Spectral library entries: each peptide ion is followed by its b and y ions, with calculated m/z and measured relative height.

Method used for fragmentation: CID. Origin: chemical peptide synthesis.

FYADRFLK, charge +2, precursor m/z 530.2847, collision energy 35
311.139  40 <b2>
339.700  2 <y5(2+)>
375.219  10 <y6(2+)>
382.176  10 <b3>
400.690  2 <b6(2+)>
407.265  2 <y3>
457.232  54 <b7(2+)>
497.203  18 <b4>
563.366  18 <y4>
653.304  10 <b5>
678.393  23 <y5>
749.430  100 <y6>
912.494  8 <y7>
913.457  4 <b7>

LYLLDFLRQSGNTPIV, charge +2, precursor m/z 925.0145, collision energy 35
328.223  18 <y3>
390.239  14 <b3>
429.271  5 <y4>
581.835  18 <b9(2+)>
600.335  9 <y6>
618.350  9 <b5>
625.351  5 <b10(2+)>
687.367  9 <y7>
710.883  41 <b12(2+)>
730.399  27 <y13(2+)>
761.407  27 <b13(2+)>
765.418  9 <b6>
786.941  45 <y14(2+)>
809.933  41 <b14(2+)>
815.426  14 <y8>
866.475  100 <b15(2+)>
868.473  23 <y15(2+)>
878.502  18 <b7>
971.527  23 <y9>
1034.603  18 <b8>
1084.611  23 <y10>
1162.662  9 <b9>
1231.679  9 <y11>
1249.694  14 <b10>
1306.715  5 <b11>
1346.706  27 <y12>
1420.758  18 <b12>
1459.790  5 <y13>
1521.806  55 <b13>

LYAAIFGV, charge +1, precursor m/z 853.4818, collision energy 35
277.155  3 <b2>
322.176  4 <y3>
348.192  7 <b3>
419.229  28 <b4>
435.260  8 <y4>
506.297  6 <y5>
532.313  66 <b5>
577.334  9 <y6>
679.381  100 <b6>
736.403  46 <b7>
740.398  1 <y7>

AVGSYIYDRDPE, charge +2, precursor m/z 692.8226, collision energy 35
228.134  1 <b3>
245.113  35 <y2>
315.166  5 <b4>
360.140  11 <y3>
454.211  1 <y7(2+)>
478.230  13 <b5>
516.241  16 <y4>
535.743  2 <y8(2+)>
570.770  9 <b10(2+)>
579.259  4 <y9(2+)>
591.314  35 <b6>
607.770  41 <y10(2+)>
619.296  15 <b11(2+)>
631.268  36 <y5>
657.304  8 <y11(2+)>
754.377  11 <b7>
794.332  100 <y6>
869.404  10 <b8>
907.416  56 <y7>
1025.505  19 <b9>
1070.479  25 <y8>
1140.532  94 <b10>
1157.511  4 <y9>
1214.532  20 <y10>

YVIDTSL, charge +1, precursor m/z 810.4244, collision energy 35
263.139  12 <b2>
320.182  5 <y3>
376.223  9 <b3>
435.209  16 <y4>
491.250  35 <b4>
548.293  54 <y5>
592.298  100 <b5>
647.361  5 <y6>
679.330  85 <b6>

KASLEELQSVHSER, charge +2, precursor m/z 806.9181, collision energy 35
391.194  36 <y3>
400.255  14 <b4>
450.245  9 <b8(2+)>
493.761  9 <b9(2+)>
528.253  95 <y4>
529.298  50 <b5>
543.295  5 <b10(2+)>
607.294  14 <y10(2+)>
611.825  5 <b11(2+)>
627.321  68 <y5>
655.341  5 <b12(2+)>
658.341  23 <b6>
663.836  18 <y11(2+)>
707.352  77 <y12(2+)>
714.353  100 <y6>
742.871  45 <y13(2+)>
771.425  50 <b7>
842.411  64 <y7>
899.483  41 <b8>
955.496  64 <y8>
986.515  14 <b9>
1084.538  73 <y9>
1085.584  82 <b10>
1213.581  41 <y10>
1222.643  36 <b11>
1309.675  9 <b12>
1326.665  14 <y11>
1413.697  9 <y12>
1438.717  14 <b13>
1484.734  9 <y13>

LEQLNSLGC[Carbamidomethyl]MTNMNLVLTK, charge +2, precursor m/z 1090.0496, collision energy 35
361.245  11 <y3>
371.193  3 <b3>
460.313  10 <y4>
484.277  3 <b4>
573.397  5 <y5>
598.320  4 <b5>
685.352  5 <b6>
687.440  9 <y6>
798.436  10 <b7>
818.480  9 <y7>
848.415  3 <y15(2+)>
855.457  2 <b8>
904.957  5 <y16(2+)>
932.523  13 <y8>
968.986  14 <y17(2+)>
1015.488  10 <b9>
1033.571  31 <y9>
1146.528  6 <b10>
1164.612  19 <y10>
1247.576  6 <b11>
1324.642  21 <y11>
1361.619  3 <b12>
1381.664  100 <y12>
1492.659  6 <b13>
1494.748  22 <y13>
1581.780  21 <y14>
1606.702  3 <b14>
1695.823  17 <y15>
1719.786  7 <b15>
1808.907  4 <y16>
1818.855  18 <b16>
1931.939  5 <b17>

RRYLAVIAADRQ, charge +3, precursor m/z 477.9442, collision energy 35
147.076  2 <y1>
238.640  2 <b3(2+)>
303.178  39 <y2>
313.210  5 <b2>
330.701  17 <b5(2+)>
380.235  22 <b6(2+)>
418.204  12 <y3>
436.777  39 <b7(2+)>
472.295  54 <b8(2+)>
489.242  27 <y4>
507.814  22 <b9(2+)>
560.279  54 <y5>
565.327  100 <b10(2+)>
643.378  29 <b11(2+)>
660.394  7 <b5>
673.363  29 <y6>
759.462  7 <b6>
772.431  7 <y7>
843.468  2 <y8>

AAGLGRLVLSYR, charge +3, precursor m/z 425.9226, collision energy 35
143.081  7 <b2>
175.119  1 <y1>
200.103  2 <b3>
269.653  4 <y4(2+)>
313.187  7 <b4>
320.200  2 <b7(2+)>
338.182  2 <y2>
370.208  13 <b5>
469.793  1 <b10(2+)>
482.290  28 <y8(2+)>
538.298  20 <y4>
567.343  100 <y10(2+)>
602.862  6 <y11(2+)>
639.394  2 <b7>
738.462  2 <b8>

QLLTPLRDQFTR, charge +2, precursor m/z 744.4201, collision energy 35
355.234  6 <b3>
516.783  6 <y8(2+)>
533.306  15 <b9(2+)>
551.294  100 <y4>
553.334  6 <b5>
567.307  6 <y9(2+)>
623.849  6 <y10(2+)>
666.321  12 <y5>
680.391  9 <y11(2+)>
822.422  6 <y6>
937.547  91 <b8>
1032.558  3 <y8>
1212.674  3 <b10>
1313.721  9 <b11>

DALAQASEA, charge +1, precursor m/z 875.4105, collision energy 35
300.155  3 <b3>
371.193  3 <b4>
499.251  7 <b5>
505.225  8 <y5>
570.288  30 <b6>
576.262  10 <y6>
657.320  33 <b7>
689.346  5 <y7>
760.384  7 <y8>
786.363  100 <b8>

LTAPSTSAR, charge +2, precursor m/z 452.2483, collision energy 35
175.119  15 <y1>
215.139  26 <b2>
246.156  15 <y2>
286.176  4 <b3>
309.664  32 <y6(2+)>
333.188  3 <y3>
345.182  82 <y7(2+)>
383.229  2 <b4>
395.706  5 <y8(2+)>
434.236  38 <y4>
521.268  7 <y5>
571.309  2 <b6>
618.321  100 <y6>
658.341  26 <b7>
689.358  68 <y7>
729.378  20 <b8>
790.405  5 <y8>

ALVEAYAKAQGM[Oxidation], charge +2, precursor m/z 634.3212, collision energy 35
185.128  3 <b2>
223.075  26 <y2>
284.197  10 <b3>
351.133  8 <y3>
413.239  14 <b4>
422.170  24 <y4>
423.740  1 <b8(2+)>
484.277  36 <b5>
492.726  4 <y9(2+)>
523.287  2 <b10(2+)>
542.261  28 <y10(2+)>
550.265  59 <y5>
551.798  21 <b11(2+)>
598.803  5 <y11(2+)>
621.302  45 <y6>
647.340  29 <b6>
718.377  47 <b7>
784.366  76 <y7>
846.472  25 <b8>
855.403  41 <y8>
917.509  23 <b9>
984.445  34 <y9>
1045.568  100 <b10>
1083.514  6 <y10>
1102.589  15 <b11>

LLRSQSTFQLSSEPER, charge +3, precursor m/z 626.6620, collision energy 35
201.111  2 <y3(2+)>
227.175  1 <b2>
235.658  1 <b4(2+)>
299.687  1 <b5(2+)>
304.162  1 <y2>
343.203  2 <b6(2+)>
352.664  1 <y6(2+)>
383.277  5 <b3>
393.727  1 <b7(2+)>
401.214  41 <y3>
409.206  6 <y7(2+)>
467.261  8 <b8(2+)>
470.309  4 <b4>
473.235  8 <y8(2+)>
530.257  23 <y4>
531.291  61 <b9(2+)>
546.770  6 <y9(2+)>
587.833  100 <b10(2+)>
597.293  9 <y10(2+)>
598.367  50 <b5>
617.289  91 <y5>
631.349  4 <b11(2+)>
640.810  2 <y11(2+)>
674.865  8 <b12(2+)>
685.399  5 <b6>
704.321  82 <y6>
739.386  50 <b13(2+)>
748.355  3 <y13(2+)>
786.447  11 <b7>
787.912  5 <b14(2+)>
817.405  50 <y7>
826.405  6 <y14(2+)>
852.434  9 <b15(2+)>
882.947  8 <y15(2+)>
933.515  12 <b8>
945.464  10 <y8>
1061.574  10 <b9>
1092.532  1 <y9>